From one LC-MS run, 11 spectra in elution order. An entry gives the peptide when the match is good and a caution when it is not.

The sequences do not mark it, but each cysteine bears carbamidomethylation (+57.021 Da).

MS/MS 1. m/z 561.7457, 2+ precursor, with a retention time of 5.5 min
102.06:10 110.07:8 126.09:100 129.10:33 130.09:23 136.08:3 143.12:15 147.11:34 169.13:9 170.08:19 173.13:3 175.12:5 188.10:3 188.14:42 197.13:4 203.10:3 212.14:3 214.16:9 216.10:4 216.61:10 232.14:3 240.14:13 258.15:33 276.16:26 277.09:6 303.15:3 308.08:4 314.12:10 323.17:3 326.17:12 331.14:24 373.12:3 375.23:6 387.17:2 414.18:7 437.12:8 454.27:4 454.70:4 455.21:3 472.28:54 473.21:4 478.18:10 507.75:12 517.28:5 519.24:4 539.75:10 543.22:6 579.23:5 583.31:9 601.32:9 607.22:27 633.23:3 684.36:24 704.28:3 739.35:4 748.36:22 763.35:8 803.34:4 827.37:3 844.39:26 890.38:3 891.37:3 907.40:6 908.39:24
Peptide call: K[+86.0004]CM[+15.9949]EPVEK - 0.99
Modified residues: malonylation on K1 and oxidation on M3; Calculated mass: 1121.4733 Da; Intensity explained: 46%; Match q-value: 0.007
Peak labels: y1+ at 147.11, y2+ at 276.16, y3+ at 375.23, y4+ at 472.28, y5+ at 601.32, y6+ at 748.36, y7+ at 908.39, y7++ at 454.70, y1-H2O+ at 129.10, y1-NH3+ at 130.09, y2-H2O+ at 258.15, y4-H2O+ at 454.27, y5-H2O+ at 583.31, y6-CH4SO+ at 684.36, y7-CH4SO+ at 844.39, y7-H2O+ at 890.38, y7-NH3+ at 891.37, internal EPV at 326.17, internal CM[+15.9949]E at 437.12, internal M[+15.9949]EPV at 473.21, imm E at 102.06

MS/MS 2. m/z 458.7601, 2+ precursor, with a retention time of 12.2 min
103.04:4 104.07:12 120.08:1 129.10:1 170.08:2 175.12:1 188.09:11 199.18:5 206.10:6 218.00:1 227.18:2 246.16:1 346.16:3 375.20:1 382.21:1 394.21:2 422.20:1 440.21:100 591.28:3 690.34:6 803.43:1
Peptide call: LLVTDEAR - 0.90
Modified residues: none; Calculated mass: 915.5025 Da; Intensity explained: 12%; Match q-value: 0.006
Peak labels: y1+ at 175.12, y2+ at 246.16, y3+ at 375.20, y5+ at 591.28, y6+ at 690.34, y7+ at 803.43, b2+ at 227.18, a2+ at 199.18

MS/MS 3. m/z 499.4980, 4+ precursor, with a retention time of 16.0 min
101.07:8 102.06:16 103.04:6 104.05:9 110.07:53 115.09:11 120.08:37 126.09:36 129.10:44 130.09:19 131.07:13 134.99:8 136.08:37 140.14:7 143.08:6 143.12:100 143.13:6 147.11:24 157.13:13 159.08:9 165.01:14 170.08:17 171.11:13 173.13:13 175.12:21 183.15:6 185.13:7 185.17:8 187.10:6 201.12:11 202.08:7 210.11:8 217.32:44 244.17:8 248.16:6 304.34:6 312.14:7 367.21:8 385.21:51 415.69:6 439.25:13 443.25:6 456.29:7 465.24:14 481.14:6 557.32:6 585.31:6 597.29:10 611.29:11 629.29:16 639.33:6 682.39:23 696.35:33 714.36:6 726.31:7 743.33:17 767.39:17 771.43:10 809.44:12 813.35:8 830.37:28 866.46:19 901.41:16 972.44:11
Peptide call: GIK[+86.0004]SHAMVLAASNEDHTK - 0.99
Modified residues: malonylation on K3; Calculated mass: 1993.9527 Da; Intensity explained: 44%; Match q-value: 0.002
Peak labels: y1+ at 147.11, y2+ at 248.16, y5+ at 629.29, y6+ at 743.33, y7+ at 830.37, y7++ at 415.69, y8+ at 901.41, y9+ at 972.44, b2+ at 171.11, b3+ at 385.21, y1-H2O+ at 129.10, y1-NH3+ at 130.09, y3-H2O+ at 367.21, y5-H2O+ at 611.29, y6-NH3+ at 726.31, y7-NH3+ at 813.35, a2+ at 143.12, imm E at 102.06, imm M at 104.05, imm H at 110.07

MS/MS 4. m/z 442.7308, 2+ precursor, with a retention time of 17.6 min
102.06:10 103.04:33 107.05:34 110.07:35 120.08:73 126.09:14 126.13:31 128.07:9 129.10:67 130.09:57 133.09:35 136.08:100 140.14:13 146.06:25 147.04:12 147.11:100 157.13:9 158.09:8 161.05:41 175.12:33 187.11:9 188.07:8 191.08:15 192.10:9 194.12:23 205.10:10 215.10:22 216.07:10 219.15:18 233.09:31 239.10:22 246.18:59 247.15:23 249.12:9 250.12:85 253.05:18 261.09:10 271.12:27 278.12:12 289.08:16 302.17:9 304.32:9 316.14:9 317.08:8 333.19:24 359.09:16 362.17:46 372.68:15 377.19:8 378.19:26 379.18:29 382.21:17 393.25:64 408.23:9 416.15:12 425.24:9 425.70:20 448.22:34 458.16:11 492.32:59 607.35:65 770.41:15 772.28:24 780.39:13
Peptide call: NYDVFVK - 0.99
Modified residues: none; Calculated mass: 883.4440 Da; Intensity explained: 51%; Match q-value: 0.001
Peak labels: y1+ at 147.11, y2+ at 246.18, y3+ at 393.25, y4+ at 492.32, y5+ at 607.35, y6+ at 770.41, b2+ at 278.12, y1-H2O+ at 129.10, y1-NH3+ at 130.09, b2-NH3+ at 261.09, a2+ at 250.12, internal DV-CO at 187.11, internal DV at 215.10, internal VF-CO at 219.15, internal VF at 247.15, internal DVF at 362.17, imm F at 120.08, imm Y at 136.08

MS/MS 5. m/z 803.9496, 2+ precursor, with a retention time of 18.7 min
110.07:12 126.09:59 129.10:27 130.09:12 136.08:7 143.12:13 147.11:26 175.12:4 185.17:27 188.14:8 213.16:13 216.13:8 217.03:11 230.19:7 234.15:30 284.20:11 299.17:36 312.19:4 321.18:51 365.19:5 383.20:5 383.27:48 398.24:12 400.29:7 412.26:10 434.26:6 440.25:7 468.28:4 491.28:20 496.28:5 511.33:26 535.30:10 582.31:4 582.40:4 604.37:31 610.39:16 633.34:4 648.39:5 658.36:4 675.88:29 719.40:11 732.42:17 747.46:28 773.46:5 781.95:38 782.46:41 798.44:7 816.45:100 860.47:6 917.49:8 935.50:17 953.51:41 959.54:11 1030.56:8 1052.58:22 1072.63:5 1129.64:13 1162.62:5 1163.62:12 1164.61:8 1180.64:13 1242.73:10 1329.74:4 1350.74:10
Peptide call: VLK[+86.0004]QVHPDIGISSK - 0.99
Modified residues: malonylation on K3; Calculated mass: 1605.8726 Da; Intensity explained: 50%; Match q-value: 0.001
Peak labels: y1+ at 147.11, y2+ at 234.15, y3+ at 321.18, y4+ at 434.26, y5+ at 491.28, y6+ at 604.37, y7+ at 719.40, y8+ at 816.45, y9+ at 953.51, y10+ at 1052.58, y11+ at 1180.64, b2+ at 213.16, y1-H2O+ at 129.10, y1-NH3+ at 130.09, y2-H2O+ at 216.13, y8-H2O+ at 798.44, y9-H2O+ at 935.50, y11-H2O+ at 1162.62, y11-NH3+ at 1163.62, y11-NH3++ at 582.31, a2+ at 185.17, internal IGI at 284.20, internal QVH at 365.19, internal PDIG at 383.20, internal PDIGI at 496.28, imm H at 110.07, y11-NH3+ iso1 at 1164.61

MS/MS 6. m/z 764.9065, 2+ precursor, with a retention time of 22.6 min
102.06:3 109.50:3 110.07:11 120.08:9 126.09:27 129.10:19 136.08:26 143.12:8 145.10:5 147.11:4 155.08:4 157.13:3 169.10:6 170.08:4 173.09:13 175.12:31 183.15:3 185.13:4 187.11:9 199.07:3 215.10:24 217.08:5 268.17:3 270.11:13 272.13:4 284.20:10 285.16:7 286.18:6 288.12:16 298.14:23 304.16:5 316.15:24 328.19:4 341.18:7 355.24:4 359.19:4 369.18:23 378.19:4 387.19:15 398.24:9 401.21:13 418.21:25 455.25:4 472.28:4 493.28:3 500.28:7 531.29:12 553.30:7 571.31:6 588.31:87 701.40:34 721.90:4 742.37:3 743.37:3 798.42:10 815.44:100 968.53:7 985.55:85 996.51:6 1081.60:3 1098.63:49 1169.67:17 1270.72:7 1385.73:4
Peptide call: VDTALK[+86.0004]NIGINER - 0.99
Modified residues: malonylation on K6; Calculated mass: 1527.7893 Da; Intensity explained: 62%; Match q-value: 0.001
Peak labels: y1+ at 175.12, y2+ at 304.16, y3+ at 418.21, y4+ at 531.29, y5+ at 588.31, y6+ at 701.40, y7+ at 815.44, b2+ at 215.10, b3+ at 316.15, b4+ at 387.19, b5+ at 500.28, y7-NH3+ at 798.42, b3-H2O+ at 298.14, b4-H2O+ at 369.18, a2+ at 187.11, a4+ at 359.19, a5+ at 472.28, internal TA-CO at 145.10, internal TA-H2O at 155.08, internal AL-CO at 157.13, internal TA at 173.09, internal AL at 185.13, internal DT-H2O at 199.07, internal DT at 217.08, internal TAL-H2O at 268.17, internal DTA-H2O at 270.11, internal IGI at 284.20, internal NIG at 285.16, internal TAL at 286.18, internal DTA at 288.12, internal LK[+86.0004] at 328.19, internal NIGI at 398.24, internal DTAL at 401.21, imm E at 102.06

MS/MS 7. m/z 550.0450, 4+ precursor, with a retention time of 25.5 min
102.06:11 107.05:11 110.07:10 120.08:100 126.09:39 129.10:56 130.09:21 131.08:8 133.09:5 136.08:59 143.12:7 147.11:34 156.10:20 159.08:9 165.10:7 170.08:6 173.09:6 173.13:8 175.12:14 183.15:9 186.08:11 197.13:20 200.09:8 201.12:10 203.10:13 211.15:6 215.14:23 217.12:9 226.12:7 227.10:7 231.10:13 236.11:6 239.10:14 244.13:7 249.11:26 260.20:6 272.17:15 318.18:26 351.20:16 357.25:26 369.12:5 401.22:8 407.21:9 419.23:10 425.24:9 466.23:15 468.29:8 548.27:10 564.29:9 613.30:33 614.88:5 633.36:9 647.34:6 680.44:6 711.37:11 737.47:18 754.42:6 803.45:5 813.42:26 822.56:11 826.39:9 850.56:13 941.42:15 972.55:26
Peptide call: FK[+86.0004]TEVYDKKPELFEPLK - 0.80; else another sequence or form - 0.20
Peak labels: y1+ at 147.11, y2+ at 260.20, y3+ at 357.25, y5+ at 633.36, y8+ at 972.55, y10++ at 614.88, y13++ at 803.45, b9++ at 613.30, y1-H2O+ at 129.10, y1-NH3+ at 130.09, y4-H2O+ at 468.29, imm E at 102.06, imm F at 120.08, imm Y at 136.08

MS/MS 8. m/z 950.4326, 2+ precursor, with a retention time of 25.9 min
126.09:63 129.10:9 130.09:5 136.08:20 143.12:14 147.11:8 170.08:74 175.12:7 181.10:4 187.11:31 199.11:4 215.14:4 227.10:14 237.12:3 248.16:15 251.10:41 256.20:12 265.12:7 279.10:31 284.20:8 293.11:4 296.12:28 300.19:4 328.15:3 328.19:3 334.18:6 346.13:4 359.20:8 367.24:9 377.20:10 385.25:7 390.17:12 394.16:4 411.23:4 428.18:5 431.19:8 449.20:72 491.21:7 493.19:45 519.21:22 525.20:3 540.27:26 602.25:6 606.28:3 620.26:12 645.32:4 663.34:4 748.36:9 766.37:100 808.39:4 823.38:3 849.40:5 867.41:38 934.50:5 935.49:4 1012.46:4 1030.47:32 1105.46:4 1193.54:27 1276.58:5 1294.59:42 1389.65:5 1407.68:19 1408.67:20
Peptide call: DYK[+86.0004]LTYYTPEYETK - 0.99
Modified residues: malonylation on K3; Calculated mass: 1898.8462 Da; Intensity explained: 63%; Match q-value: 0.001
Peak labels: y1+ at 147.11, y2+ at 248.16, y3+ at 377.20, y4+ at 540.27, y6+ at 766.37, y7+ at 867.41, y8+ at 1030.47, y9+ at 1193.54, y10+ at 1294.59, y11+ at 1407.68, b2+ at 279.10, b3+ at 493.19, b4+ at 606.28, y1-H2O+ at 129.10, y1-NH3+ at 130.09, y3-H2O+ at 359.20, y6-H2O+ at 748.36, y7-H2O+ at 849.40, y8-H2O+ at 1012.46, y10-H2O+ at 1276.58, y11-H2O+ at 1389.65, a2+ at 251.10, internal TP-H2O at 181.10, internal TP at 199.11, internal LT at 215.14, internal PE at 227.10, internal TY-CO at 237.12, internal TY at 265.12, internal EY at 293.11, internal K[+86.0004]L-CO at 300.19, internal TPE at 328.15, internal K[+86.0004]L at 328.19, internal PEY at 390.17, internal YET at 394.16, internal TYY at 428.18, internal YTPE at 491.21, internal PEYE at 519.21, internal PEYET at 620.26, imm Y at 136.08, y11+ iso1 at 1408.67

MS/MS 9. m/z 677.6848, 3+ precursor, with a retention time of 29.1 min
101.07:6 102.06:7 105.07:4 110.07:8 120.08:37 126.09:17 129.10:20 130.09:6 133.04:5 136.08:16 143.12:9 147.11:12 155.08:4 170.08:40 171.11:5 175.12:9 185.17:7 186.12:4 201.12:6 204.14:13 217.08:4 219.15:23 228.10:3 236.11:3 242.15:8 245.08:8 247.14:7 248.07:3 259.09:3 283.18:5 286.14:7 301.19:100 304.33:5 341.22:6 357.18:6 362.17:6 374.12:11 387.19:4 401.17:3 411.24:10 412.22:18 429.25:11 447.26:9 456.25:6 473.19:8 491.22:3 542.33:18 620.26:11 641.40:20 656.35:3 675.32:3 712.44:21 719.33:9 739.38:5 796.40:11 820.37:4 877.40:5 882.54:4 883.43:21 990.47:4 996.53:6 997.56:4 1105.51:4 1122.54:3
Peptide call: FVDEEVTGLDK[+86.0004]AVIQPGK - 0.99
Modified residues: malonylation on K11; Calculated mass: 2030.0208 Da; Intensity explained: 70%; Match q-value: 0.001
Peak labels: y1+ at 147.11, y2+ at 204.14, y3+ at 301.19, y4+ at 429.25, y5+ at 542.33, y6+ at 641.40, y7+ at 712.44, b2+ at 247.14, b3+ at 362.17, b4+ at 491.22, b5+ at 620.26, b6+ at 719.33, b7+ at 820.37, b8+ at 877.40, b9+ at 990.47, b10+ at 1105.51, y1-H2O+ at 129.10, y1-NH3+ at 130.09, y2-H2O+ at 186.12, y3-H2O+ at 283.18, y4-H2O+ at 411.24, y4-NH3+ at 412.22, a2+ at 219.15, internal GL-CO at 143.12, internal PG at 155.08, internal GL at 171.11, internal VT at 201.12, internal DE-CO at 217.08, internal IQ at 242.15, internal DE at 245.08, internal EE at 259.09, internal K[+86.0004]A at 286.14, internal VIQ at 341.22, internal DEE at 374.12, internal EVTG at 387.19, internal DK[+86.0004]A at 401.17, internal VDEE at 473.19, imm Q at 101.07, imm E at 102.06, imm F at 120.08

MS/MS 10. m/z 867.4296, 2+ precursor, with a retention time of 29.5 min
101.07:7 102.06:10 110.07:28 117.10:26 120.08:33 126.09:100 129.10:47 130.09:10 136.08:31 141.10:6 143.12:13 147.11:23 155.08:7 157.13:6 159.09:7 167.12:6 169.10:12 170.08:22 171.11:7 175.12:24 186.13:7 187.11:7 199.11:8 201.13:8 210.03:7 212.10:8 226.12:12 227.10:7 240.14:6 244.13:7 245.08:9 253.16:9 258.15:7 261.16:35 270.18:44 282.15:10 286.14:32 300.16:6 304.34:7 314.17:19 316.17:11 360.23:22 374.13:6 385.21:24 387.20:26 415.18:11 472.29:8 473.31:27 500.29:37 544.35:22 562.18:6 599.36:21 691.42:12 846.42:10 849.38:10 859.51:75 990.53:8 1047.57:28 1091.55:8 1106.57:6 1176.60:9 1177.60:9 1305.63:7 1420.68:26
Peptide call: VK[+86.0004]DEEGMPAFALVNK - 0.99
Modified residues: malonylation on K2; Calculated mass: 1732.8342 Da; Intensity explained: 47%; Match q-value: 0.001
Peak labels: y1+ at 147.11, y2+ at 261.16, y3+ at 360.23, y4+ at 473.31, y5+ at 544.35, y6+ at 691.42, y8+ at 859.51, y9+ at 990.53, y10+ at 1047.57, y11+ at 1176.60, y12+ at 1305.63, y13+ at 1420.68, b2+ at 314.17, y1-H2O+ at 129.10, y1-NH3+ at 130.09, y2-NH3+ at 244.13, internal PAF at 316.17, internal PAFA at 387.20, internal PAFAL at 500.29, internal PAFALV at 599.36, imm E at 102.06, imm F at 120.08, y11+ iso1 at 1177.60

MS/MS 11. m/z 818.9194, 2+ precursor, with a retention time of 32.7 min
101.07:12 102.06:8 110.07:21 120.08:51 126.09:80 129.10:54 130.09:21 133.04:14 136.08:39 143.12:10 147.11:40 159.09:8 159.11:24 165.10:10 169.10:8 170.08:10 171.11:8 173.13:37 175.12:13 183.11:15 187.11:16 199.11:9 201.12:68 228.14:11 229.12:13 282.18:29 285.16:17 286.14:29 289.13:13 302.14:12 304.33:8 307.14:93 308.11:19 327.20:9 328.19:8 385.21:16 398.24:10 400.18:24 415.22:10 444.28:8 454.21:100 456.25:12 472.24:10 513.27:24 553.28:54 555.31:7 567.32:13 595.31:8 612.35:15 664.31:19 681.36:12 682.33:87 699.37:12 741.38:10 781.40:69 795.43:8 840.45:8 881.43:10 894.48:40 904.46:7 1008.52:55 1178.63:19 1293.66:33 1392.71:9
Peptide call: LSVDK[+86.0004]NLVEVFCK - 0.99
Modified residues: malonylation on K5; Calculated mass: 1635.8178 Da; Intensity explained: 65%; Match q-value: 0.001
Peak labels: y1+ at 147.11, y2+ at 307.14, y3+ at 454.21, y4+ at 553.28, y5+ at 682.33, y6+ at 781.40, y7+ at 894.48, y8+ at 1008.52, b2+ at 201.12, b4+ at 415.22, y1-H2O+ at 129.10, y1-NH3+ at 130.09, y2-H2O+ at 289.13, y5-H2O+ at 664.31, b2-H2O+ at 183.11, b3-H2O+ at 282.18, a2+ at 173.13, internal SV-CO at 159.11, internal SV-H2O at 169.10, internal SV at 187.11, internal NL at 228.14, internal VE at 229.12, internal SVD at 302.14, internal FC at 308.11, internal NLV at 327.20, internal VEV at 328.19, internal NLVE at 456.25, imm E at 102.06, imm F at 120.08, imm C(cam) at 133.04

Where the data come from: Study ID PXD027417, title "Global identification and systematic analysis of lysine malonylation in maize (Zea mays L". The origin of the sample is Zea mays. Qualitative survey of lysine malonylation in maize young leaves. Leaf protein pooled from three plants was digested, fractionated and enriched with an anti-malonyllysine antibody, then analysed by LC-MS/MS to map malonylation sites; there is no comparison between conditions. Conditions of this sample: strain: Qingnong-11; material: young leaves; time: four-leaf stage; setting: greenhouse, 25 °C; extract: anti-malonyllysine antibody enrichment of tryptic peptides. The digestion used trypsin. MS instrument: Q Exactive Plus | fragmentation: HCD.